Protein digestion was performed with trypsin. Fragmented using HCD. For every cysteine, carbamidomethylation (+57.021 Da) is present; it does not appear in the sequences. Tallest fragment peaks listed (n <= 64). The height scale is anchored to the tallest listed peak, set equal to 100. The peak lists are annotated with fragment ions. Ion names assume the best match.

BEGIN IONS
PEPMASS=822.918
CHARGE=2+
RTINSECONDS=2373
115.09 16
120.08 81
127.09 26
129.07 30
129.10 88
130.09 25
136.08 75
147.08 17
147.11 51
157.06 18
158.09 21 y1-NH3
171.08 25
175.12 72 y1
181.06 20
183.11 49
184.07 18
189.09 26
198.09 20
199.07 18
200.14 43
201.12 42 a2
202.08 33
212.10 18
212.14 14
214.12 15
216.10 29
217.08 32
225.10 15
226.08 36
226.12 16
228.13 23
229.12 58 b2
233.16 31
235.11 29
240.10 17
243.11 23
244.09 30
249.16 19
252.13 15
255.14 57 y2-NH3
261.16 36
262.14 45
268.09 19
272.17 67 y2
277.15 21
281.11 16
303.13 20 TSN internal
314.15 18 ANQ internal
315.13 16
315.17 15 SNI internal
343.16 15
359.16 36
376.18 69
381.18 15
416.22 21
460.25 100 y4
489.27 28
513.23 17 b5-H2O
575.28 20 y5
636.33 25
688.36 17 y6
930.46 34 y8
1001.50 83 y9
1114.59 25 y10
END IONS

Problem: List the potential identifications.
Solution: LDTSNIANQLDSTPR
Estimated confidence: 90%

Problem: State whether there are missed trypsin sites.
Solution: No, none.